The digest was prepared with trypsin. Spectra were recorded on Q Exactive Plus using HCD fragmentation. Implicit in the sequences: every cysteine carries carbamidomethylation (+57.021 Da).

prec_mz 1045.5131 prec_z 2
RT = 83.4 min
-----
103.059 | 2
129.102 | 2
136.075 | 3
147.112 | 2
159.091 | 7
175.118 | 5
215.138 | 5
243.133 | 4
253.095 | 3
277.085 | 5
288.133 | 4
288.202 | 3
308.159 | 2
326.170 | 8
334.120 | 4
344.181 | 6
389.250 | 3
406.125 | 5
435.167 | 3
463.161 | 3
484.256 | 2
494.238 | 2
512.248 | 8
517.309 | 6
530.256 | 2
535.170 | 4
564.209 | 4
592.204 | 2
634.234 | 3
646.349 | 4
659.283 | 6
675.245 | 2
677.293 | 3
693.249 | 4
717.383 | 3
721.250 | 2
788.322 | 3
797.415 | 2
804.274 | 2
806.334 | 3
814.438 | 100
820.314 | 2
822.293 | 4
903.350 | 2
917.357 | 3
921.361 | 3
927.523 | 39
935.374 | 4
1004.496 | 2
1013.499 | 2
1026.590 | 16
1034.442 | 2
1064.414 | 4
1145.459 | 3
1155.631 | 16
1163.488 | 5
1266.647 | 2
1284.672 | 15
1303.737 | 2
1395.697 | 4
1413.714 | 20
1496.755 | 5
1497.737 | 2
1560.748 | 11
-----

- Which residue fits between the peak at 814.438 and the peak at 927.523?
  A residue mass of 113.084, that of leucine or isoleucine (L/I), matches the observed gap of 113.085.

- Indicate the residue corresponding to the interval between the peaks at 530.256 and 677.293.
  A residue mass of 147.035, that of methionine (M) with oxidation, matches the observed gap of 147.037.

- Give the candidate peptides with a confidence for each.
  EITWM(+15.99)EEEVLPAEQTLR (confidence 99%)

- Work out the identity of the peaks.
  175.118 y1; 288.202 y2; 389.250 y3; 517.309 y4; 646.349 y5; 717.383 y6; 814.438 y7; 927.523 y8; 1026.590 y9; 1155.631 y10; 1284.672 y11; 1413.714 y12; 1560.748 y13; 243.133 b2; 344.181 b3; 530.256 b4; 677.293 b5; 806.334 b6; 935.374 b7; 1064.414 b8; 1163.488 b9; 797.415 y7-NH3; 1395.697 y12-H2O; 1496.755 y13-CH4SO; 326.170 b3-H2O; 512.248 b4-H2O; 659.283 b5-H2O; 788.322 b6-H2O; 215.138 a2; 1013.499 precursor-CH4SO^2; 277.085 internal M(+15.99)E; 288.133 internal TW; 334.120 internal WM(+15.99); 406.125 internal M(+15.99)EE; 435.167 internal TWM(+15.99); 463.161 internal WM(+15.99)E; 535.170 internal M(+15.99)EEE; 564.209 internal TWM(+15.99)E; 592.204 internal WM(+15.99)EE; 159.091 immonium W

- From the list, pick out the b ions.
  b2, b3, b4, b5, b6, b7, b8 and b9.

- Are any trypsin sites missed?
  Count: 0.